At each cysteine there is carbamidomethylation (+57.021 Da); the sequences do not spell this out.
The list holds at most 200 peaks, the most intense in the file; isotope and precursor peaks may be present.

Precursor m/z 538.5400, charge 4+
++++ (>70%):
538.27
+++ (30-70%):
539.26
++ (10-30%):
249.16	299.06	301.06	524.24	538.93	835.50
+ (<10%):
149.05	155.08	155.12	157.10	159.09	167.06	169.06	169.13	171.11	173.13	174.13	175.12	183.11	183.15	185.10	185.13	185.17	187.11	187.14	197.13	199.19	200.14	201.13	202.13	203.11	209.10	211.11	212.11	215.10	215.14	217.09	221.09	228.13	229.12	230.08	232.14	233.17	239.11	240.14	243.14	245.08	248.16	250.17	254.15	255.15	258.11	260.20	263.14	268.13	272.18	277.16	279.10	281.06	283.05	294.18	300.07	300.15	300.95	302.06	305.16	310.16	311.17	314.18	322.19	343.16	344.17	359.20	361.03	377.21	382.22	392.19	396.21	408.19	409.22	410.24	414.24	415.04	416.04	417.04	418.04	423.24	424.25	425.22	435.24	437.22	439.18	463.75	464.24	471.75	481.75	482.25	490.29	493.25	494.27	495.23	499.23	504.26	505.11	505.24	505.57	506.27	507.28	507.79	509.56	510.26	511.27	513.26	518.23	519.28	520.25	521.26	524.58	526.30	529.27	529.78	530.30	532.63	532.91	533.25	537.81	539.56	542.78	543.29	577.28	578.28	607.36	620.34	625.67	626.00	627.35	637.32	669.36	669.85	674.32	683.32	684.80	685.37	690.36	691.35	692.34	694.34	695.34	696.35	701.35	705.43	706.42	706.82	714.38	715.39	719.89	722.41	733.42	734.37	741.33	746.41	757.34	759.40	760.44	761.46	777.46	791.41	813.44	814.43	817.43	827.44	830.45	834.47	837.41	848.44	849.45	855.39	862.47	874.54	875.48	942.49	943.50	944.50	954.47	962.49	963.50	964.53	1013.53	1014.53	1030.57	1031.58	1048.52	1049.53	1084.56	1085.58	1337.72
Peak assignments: 248.16 = y2, 377.21 = y3, 490.29 = y4, 627.35 = y5, 314.18 = y5 2+, 714.38 = y6, 414.24 = y7 2+, 942.49 = y8, 471.75 = y8 2+, 1013.53 = y9, 1084.56 = y10, 542.78 = y10 2+, 1337.72 = y13, 669.36 = y13 2+, 719.89 = y14 2+, 625.67 = y18 3+, 510.26 = y19 4+, 392.19 = b3, 359.20 = y3-H2O, 249.16 = a2, 250.17 = a2 13C, 626.00 = y18 3+ 13C, 943.50 = y8 13C, 944.50 = y8 13C2, 1014.53 = y9 13C
Candidate: LYDIAHTPGVAADLSHIETK (confidence 90%)
PTMs: none; Monoisotopic mass: 2150.1008 Da; Backbone bonds with an ion: 14 of 19; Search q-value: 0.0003; Species: Homo sapiens; Measured neutral mass: 2150.131 Da; Order not shown by the fragments: I4-H6, P8-V10, T19-K20

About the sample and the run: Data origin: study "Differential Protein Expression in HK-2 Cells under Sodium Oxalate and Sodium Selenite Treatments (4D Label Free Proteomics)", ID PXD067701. The sample derives from Homo sapiens. Digestion of the proteins employed trypsin. The spectra come from Q Exactive, and fragmentation was by HCD.